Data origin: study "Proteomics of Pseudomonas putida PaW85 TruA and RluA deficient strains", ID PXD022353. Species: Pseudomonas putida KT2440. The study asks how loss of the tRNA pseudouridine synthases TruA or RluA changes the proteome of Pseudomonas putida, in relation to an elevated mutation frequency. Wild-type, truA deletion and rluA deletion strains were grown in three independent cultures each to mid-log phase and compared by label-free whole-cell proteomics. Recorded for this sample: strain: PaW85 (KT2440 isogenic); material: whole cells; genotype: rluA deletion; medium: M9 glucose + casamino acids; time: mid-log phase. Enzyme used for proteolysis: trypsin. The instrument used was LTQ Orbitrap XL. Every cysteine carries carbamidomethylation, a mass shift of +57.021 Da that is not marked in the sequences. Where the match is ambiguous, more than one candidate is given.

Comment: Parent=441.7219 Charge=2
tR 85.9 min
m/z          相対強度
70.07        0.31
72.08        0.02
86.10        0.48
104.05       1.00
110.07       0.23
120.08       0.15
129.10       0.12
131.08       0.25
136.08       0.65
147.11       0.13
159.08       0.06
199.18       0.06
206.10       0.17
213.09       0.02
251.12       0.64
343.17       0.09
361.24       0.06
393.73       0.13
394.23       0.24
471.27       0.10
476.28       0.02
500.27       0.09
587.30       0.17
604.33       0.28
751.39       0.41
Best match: MFQDTLK, very high
Chemical formula: C39H63N9O12S
Calculated monoisotopic mass: 881.4317 Da
Precursor error: -2.8 ppm
Bonds covered: 5 of 6
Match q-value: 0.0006
Protein's organism: Pseudomonas putida
Residues the ladder does not order: T5-L6
Fragment matches: 86.10 imm L/I, 104.05 imm M, 120.08 imm F, 129.10 y1-H2O+, 147.11 y1+, 251.12 a2+, 361.24 y3+, 476.28 y4+, 587.30 y5-NH3+, 604.33 y5+, 751.39 y6+